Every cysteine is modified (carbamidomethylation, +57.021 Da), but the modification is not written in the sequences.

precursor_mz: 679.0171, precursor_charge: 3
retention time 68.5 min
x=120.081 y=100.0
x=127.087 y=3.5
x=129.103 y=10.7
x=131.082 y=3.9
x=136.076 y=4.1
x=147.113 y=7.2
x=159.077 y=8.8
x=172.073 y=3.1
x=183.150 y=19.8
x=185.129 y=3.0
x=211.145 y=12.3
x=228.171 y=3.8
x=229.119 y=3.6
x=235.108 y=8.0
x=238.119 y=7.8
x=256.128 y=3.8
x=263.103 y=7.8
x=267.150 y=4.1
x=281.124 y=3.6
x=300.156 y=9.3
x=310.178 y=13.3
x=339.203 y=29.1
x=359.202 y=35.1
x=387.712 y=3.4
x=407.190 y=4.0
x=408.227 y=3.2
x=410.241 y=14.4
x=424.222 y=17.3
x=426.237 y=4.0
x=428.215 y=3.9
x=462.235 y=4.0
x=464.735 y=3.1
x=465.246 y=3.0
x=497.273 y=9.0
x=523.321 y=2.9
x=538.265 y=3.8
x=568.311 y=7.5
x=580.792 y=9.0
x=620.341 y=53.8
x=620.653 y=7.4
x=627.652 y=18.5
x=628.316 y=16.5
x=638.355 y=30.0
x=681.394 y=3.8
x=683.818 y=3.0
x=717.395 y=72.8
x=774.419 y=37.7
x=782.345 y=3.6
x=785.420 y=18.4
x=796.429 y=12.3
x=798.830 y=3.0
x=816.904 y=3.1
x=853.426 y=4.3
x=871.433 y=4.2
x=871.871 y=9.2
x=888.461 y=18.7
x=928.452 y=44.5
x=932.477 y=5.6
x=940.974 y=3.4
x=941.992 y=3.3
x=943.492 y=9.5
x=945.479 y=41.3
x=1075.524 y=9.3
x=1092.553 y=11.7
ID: ASPLQALDFFGNGPPVNYK
Probability: 99%
Elemental formula: C95H139N23O27
Calculated mass: 2034.0211 Da
Error: +4.1 ppm
Share of listed intensity explained: 84%
Backbone bonds with an ion: 15 of 18
Protein match: Gamma-interferon-inducible lysosomal thiol reductase (IFI30, P13284)
Organism: Homo sapiens
Measured neutral mass: 2034.029 Da
Residues the ladder does not order: A1-S2, L4-Q5, P15-V16
Assignments:
Imm-F: 120.081
y1-H2O: 129.103
a2: 131.082
Imm-Y: 136.076
y1: 147.113
b2: 159.077
GN internal: 172.073
PL-CO internal: 183.150
AL internal: 185.129
PL internal: 211.145
LD internal: 229.119
DF-CO internal: 235.108
b3-H2O: 238.119
b3: 256.128
DF internal: 263.103
ALD internal: 300.156
y2: 310.178
PLQ internal: 339.203
y6++: 359.202
y7++: 387.712
y3-NH3: 407.190
PPVN internal: 408.227
PLQA internal: 410.241
y3: 424.222
SPLQ internal: 426.237
QALD internal: 428.215
y9-NH3++: 464.735
b5: 497.273
y10-NH3++: 538.265
b6: 568.311
y5: 620.341
PLQALD internal: 638.355
b7: 681.394
y6: 717.395
y7: 774.419
b8: 796.429
y8-NH3: 871.433
y8: 888.461
y9-NH3: 928.452
b9: 943.492
y9: 945.479
y10-NH3: 1075.524
y10: 1092.553

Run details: The sample was taken from Homo sapiens. The peptide ions were fragmented by HCD.